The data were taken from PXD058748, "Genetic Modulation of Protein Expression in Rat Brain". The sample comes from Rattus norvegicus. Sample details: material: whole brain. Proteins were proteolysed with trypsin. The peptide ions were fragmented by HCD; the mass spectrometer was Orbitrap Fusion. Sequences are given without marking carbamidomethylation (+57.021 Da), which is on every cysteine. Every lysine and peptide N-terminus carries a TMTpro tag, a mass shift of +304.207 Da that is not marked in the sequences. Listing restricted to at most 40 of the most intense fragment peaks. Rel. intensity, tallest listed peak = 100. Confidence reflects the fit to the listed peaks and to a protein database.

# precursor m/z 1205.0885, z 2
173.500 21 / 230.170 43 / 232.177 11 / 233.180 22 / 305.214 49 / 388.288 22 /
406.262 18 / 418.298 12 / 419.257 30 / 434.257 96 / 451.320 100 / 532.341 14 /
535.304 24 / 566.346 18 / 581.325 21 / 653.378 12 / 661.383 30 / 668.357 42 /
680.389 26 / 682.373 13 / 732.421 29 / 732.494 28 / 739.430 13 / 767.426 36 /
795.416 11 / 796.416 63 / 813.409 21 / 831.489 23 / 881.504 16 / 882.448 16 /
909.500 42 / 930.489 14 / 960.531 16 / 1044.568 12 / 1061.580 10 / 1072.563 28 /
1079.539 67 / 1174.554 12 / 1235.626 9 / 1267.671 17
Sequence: ETFNLYYYESDNDK
Posterior probability: 0.99
Formula: C97[13C]14H159N19[15N]4O36
Theoretical neutral mass: 2408.1669 Da
Error: -1.9 ppm
Protein's organism: Rattus norvegicus
Neutral mass: 2408.162 Da
Peak assignments:
ion	m/z
cleaved tag	305.21
a(1)	406.26
b(1)	434.26
y(1)	451.32
b(2)	535.30
y(2)	566.35
y(3)	680.39
b(3)	682.37
y(4)	795.42
b(4)	796.42
a(5)	881.50
y(5)	882.45
b(5)	909.50
a(6)	1044.57
b(6)	1072.56
y(7)	1174.55
b(7)	1235.63